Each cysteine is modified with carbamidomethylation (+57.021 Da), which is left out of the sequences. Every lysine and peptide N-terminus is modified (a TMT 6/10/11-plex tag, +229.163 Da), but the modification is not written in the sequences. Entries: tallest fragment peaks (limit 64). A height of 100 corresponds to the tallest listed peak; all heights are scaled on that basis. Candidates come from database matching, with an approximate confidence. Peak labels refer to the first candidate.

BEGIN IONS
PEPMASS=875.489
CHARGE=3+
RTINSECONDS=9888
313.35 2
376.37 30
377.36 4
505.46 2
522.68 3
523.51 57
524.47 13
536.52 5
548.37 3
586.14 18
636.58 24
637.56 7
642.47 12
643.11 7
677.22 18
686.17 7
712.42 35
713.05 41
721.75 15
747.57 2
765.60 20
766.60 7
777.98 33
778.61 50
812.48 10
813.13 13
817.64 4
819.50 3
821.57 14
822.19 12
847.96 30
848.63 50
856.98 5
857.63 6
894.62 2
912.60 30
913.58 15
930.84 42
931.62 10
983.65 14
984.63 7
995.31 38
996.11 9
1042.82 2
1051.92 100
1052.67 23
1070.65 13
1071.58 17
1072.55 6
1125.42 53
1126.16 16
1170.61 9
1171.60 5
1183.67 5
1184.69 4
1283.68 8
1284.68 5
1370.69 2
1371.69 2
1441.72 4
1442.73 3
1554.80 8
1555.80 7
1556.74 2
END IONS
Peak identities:
376.37 → y1
523.51 → y2
636.58 → y3
765.60 → y4
912.60 → y5
983.65 → y6
1070.65 → y7
1183.67 → y8
857.63 → b6
1071.58 → b8
1170.61 → b9
586.14 → b9++
1283.68 → b10
642.47 → b10++
1370.69 → b11
686.17 → b11++
1441.72 → b12
721.75 → b12++
1554.80 → b13
821.57 → b14++
856.98 → b15++
930.84 → b16++
995.31 → b17++
1051.92 → b18++
1125.42 → b19++
505.46 → y2-H2O
747.57 → y4-H2O
894.62 → y5-H2O
1052.67 → y7-H2O
677.22 → b11-H2O++
712.42 → b12-H2O++
812.48 → b14-H2O++
847.96 → b15-H2O++
1042.82 → b18-H2O++
377.36 → y1 isotope
524.47 → y2 isotope
637.56 → y3 isotope
766.60 → y4 isotope
913.58 → y5 isotope
984.63 → y6 isotope
1072.55 → b8 isotope
1171.60 → b9 isotope
1184.69 → y8 isotope
1284.68 → b10 isotope
1371.69 → b11 isotope
1442.73 → b12 isotope
1555.80 → b13 isotope
Candidate sequences:
1. LGDDNIDVVLSAISAFEIFK: 0.99
Molecular formula: C115[13C]8H196N24[15N]2O36; Theoretical neutral mass: 2623.4515 Da; Share of listed intensity explained: 74%; Bond coverage: 13 of 19; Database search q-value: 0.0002; Neutral mass: 2623.445 Da; Residues whose order the peaks leave open: L1-I6, D7-V8

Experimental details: The sample derives from Homo sapiens. Protease used: trypsin. Recorded with CID fragmentation (instrument: Orbitrap Fusion Lumos). Fragment m/z values are accurate only to about 0.5.